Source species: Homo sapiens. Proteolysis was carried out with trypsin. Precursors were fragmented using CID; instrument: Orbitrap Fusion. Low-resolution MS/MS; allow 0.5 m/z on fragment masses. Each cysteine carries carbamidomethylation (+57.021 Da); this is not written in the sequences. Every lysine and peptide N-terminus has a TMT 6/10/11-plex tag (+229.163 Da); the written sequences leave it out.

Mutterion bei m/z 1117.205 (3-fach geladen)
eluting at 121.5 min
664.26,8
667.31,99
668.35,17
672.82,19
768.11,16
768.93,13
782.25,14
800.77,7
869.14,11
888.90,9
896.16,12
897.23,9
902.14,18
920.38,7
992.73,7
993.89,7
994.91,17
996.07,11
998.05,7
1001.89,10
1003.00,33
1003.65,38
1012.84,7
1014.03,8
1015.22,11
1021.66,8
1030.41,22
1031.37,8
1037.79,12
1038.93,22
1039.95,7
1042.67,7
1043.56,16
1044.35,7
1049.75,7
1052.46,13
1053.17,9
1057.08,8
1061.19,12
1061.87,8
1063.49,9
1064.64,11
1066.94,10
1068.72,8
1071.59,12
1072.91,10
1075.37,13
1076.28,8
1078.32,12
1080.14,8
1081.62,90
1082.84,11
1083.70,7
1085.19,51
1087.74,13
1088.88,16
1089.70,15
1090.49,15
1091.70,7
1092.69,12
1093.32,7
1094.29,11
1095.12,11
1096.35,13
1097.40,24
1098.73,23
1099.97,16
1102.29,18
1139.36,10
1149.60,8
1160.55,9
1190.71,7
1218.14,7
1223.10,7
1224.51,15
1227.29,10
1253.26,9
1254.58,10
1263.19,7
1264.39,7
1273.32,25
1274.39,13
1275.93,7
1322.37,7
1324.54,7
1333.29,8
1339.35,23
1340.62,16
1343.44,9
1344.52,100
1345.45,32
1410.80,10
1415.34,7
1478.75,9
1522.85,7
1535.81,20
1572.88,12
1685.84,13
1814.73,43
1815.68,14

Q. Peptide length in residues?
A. It has 28 residues.

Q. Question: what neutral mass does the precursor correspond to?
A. Mass (neutral) 3348.593 Da, computed as (m/z − 1.00728) × 3.

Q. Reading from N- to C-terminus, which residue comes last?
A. Residue: arginine (R).

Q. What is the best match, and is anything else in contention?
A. TENQSIQDQAPMLEGPQNGWNDPPALNR
Certainty: confident
Not ruled out: n/a

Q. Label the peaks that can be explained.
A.
- 1344.52: b10
- 667.31: y6
- 1814.73: b14
- 1003.65: y18++
- 1345.45: b10 isotope
- 1038.93: y19++
- 1030.41: b7
- 668.35: y6 isotope
- 1224.51: y22++
- 1815.68: b14 isotope
- 782.25: y7
- 1685.84: b13
- 1139.36: y10
- 1160.55: y21++
- 1031.37: b7 isotope
- 1324.54: y24++

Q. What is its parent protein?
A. Isoform 8 of Protein transport protein Sec31A (SEC31A, O94979-8), residues 989 to 1016.

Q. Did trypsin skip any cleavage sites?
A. No missed cleavages.

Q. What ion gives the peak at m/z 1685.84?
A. The m/z 1685.84 peak is b13, meaning the first 13 residues (TENQSIQDQAPML), charge 1+.